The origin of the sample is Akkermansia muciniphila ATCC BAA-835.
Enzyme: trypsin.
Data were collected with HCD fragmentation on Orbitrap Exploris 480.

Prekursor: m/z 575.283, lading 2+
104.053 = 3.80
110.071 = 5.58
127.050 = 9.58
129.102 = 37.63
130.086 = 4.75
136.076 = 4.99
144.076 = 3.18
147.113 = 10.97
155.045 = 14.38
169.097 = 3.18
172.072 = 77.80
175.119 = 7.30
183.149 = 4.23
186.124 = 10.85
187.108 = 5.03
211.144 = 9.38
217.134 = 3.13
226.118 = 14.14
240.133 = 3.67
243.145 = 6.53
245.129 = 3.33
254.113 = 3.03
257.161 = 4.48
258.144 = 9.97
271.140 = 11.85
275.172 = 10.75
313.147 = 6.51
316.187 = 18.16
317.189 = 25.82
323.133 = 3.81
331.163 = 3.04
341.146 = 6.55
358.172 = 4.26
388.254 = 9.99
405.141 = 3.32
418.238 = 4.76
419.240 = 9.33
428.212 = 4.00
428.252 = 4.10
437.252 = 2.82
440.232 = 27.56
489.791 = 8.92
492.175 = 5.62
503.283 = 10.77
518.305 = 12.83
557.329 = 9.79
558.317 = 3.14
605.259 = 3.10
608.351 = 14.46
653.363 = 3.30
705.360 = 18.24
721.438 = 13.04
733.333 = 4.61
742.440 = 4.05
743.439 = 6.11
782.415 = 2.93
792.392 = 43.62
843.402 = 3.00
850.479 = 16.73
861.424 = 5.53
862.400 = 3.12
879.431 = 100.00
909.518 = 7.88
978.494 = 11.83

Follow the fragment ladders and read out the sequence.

Precursor at m/z 575.283 and 2+, hence neutral mass 1148.551 Da.

y series (read from the C-terminus; start 19.018, water plus a proton):
y1 147.113: +128.095 = K
y2 275.172: +128.059 = Q
y3 388.254: +113.082 = L/I
y4 503.283: +115.029 = D
y6 705.360: +202.077 = a mass that would fit A + M, or C + V, or D + S, or T + T
y7 792.392: +87.032 = S
y8 879.431: +87.039 = S
y9 978.494: +99.063 = V
What is left from the last y ion to MH+: 171.06 = a mass that would fit G + N

Start at 1.007 (a proton) and follow the b series from the N-terminus:
b2 172.072: +171.065 = a mass that would fit G + N
b3 271.140: +99.068 = V
b4 358.172: +87.032 = S

The steps fix [171.065]VSS[202.077]DLQK, where a mass stands for residues that they leave open. Each L may be isoleucine.

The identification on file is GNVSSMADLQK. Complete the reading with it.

Gap 171.065 -> GN (171.064)
Gap 202.077 -> MA (202.078)
Its calculated mass is 1148.550 Da, and the precursor gives 1148.551.

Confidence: very high, 99%
Interpreted peaks: 104.053 is imm(M), 129.102 is y1-H2O+, 130.086 is y1-NH3+, 144.076 is a2+, 147.113 is y1+, 155.045 is b2-NH3+, 169.097 is int. VS-H2O, 172.072 is b2+, 187.108 is int. VS, 243.145 is a3+, 254.113 is b3-NH3+, 257.161 is y2-H2O+, 258.144 is y2-NH3+, 271.140 is b3+, 275.172 is y2+, 341.146 is b4-NH3+, 358.172 is b4+, 388.254 is y3+, 405.141 is int. SMAD, 428.212 is int. ADLQ, 503.283 is y4+, 705.360 is y6+, 792.392 is y7+, 862.400 is y8-NH3+, 879.431 is y8+, 978.494 is y9+